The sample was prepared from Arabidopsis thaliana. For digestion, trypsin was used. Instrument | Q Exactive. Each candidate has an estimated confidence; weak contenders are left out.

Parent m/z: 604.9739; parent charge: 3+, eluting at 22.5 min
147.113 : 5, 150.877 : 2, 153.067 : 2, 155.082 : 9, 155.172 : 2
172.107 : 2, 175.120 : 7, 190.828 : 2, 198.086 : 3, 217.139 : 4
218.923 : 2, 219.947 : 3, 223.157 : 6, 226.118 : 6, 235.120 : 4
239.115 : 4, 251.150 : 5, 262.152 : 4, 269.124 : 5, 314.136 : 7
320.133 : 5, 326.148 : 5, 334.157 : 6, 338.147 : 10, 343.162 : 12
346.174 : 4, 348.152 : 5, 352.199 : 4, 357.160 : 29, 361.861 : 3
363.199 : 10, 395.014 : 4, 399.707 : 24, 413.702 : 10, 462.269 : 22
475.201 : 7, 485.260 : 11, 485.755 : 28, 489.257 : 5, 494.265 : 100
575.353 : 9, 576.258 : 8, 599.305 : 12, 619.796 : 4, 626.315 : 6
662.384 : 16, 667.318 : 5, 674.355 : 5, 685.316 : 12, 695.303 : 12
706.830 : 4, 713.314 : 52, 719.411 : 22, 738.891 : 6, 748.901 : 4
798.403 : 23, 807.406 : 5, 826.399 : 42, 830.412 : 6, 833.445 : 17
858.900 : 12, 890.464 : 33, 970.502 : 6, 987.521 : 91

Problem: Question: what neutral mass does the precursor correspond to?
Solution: 1811.900 Da, where the mass equals 3 times (m/z − 1.00728).

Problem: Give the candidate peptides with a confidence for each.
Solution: AEHHTHIPGNGSIVTSR
Chance of being right: 99%

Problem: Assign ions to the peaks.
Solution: y1 175.120, y2 262.152, y3 363.199, y4 462.269, y5 575.353, y6 662.384, y7 719.411, y8 833.445, y9 890.464, y10 987.521, y10^2 494.265, b3 338.147, b4 475.201, b5 576.258, b6 713.314, b6^2 357.160, b7 826.399, b7^2 413.702, b12^2 619.796, y3-NH3 346.174, y10-NH3 970.502, y10-H2O^2 485.260, y10-NH3^2 485.755, y15-NH3^2 798.403, b3-H2O 320.133, b6-H2O 695.303, b6-H2O^2 348.152, b13-H2O^2 667.318, a6 685.316, precursor-NH3^3 599.305, PG internal 155.082, HI-CO internal 223.157, HT internal 239.115, HI internal 251.150, PGN internal 269.124, PGNG internal 326.148, THI internal 352.199, HTHI internal 489.257